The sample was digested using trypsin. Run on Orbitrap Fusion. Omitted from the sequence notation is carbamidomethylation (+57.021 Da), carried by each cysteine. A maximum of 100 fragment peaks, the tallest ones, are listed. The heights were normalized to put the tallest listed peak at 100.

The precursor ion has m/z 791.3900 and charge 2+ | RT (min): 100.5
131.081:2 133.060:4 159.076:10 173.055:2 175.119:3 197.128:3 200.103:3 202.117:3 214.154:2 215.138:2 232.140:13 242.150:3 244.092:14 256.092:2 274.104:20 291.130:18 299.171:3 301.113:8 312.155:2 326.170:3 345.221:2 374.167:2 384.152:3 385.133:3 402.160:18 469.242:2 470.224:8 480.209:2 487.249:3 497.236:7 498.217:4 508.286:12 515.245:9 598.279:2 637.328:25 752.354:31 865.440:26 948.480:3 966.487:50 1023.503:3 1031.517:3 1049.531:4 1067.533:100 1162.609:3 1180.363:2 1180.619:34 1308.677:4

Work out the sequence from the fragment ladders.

The neutral mass is 1580.765 Da for the 2+ precursor at m/z 791.3900.

Start at 19.018 (water plus a proton) and follow the y series from the C-terminus:
y1 175.119: +156.101 = R
y2 232.140: +57.021 = G
y3 345.221: +113.081 = L/I
y4 508.286: +163.065 = Y
y5 637.328: +129.042 = E
y6 752.354: +115.026 = D
y7 865.440: +113.086 = L/I
y8 966.487: +101.047 = T
y9 1067.533: +101.046 = T
y10 1180.619: +113.086 = L/I
y11 1308.677: +128.058 = Q
Intact peptide (MH+) less the final y ion: 273.10 = a gap, perhaps C(+57.02) + L/I, or S + W

We read the b series from the N-terminus, starting from a proton (1.007):
b2 159.076: +158.069 = a gap, perhaps A + S, or G + T
b3 274.104: +115.028 = D
b4 402.160: +128.056 = Q
b5 515.245: +113.085 = L/I

These singly charged ions give only part of the sequence: <158.069>DQLTTLDEYLGR. L stands for leucine or isoleucine, which have the same mass.

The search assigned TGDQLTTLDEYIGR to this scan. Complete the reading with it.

TG weighs 158.069, for the gap of 158.069.
Its calculated mass is 1580.768 Da, and the precursor gives 1580.765.

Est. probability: 99%
Assignments: [(131.081, "a2"), (159.076, "b2"), (173.055, "int(GD)"), (175.119, "y1"), (197.128, "int(LT-H2O)"), (214.154, "int(QL-CO)"), (215.138, "int(LT)"), (232.140, "y2"), (242.150, "int(QL)"), (244.092, "int(DQ)"), (256.092, "b3-H2O"), (274.104, "b3"), (301.113, "int(GDQ)"), (345.221, "y3"), (374.167, "a4"), (384.152, "b4-H2O"), (385.133, "b4-NH3"), (402.160, "b4"), (487.249, "a5"), (497.236, "b5-H2O"), (498.217, "b5-NH3"), (508.286, "y4"), (515.245, "b5"), (598.279, "b6-H2O"), (637.328, "y5"), (752.354, "y6"), (865.440, "y7"), (948.480, "y8-H2O"), (966.487, "y8"), (1049.531, "y9-H2O"), (1067.533, "y9"), (1162.609, "y10-H2O"), (1180.619, "y10"), (1308.677, "y11")]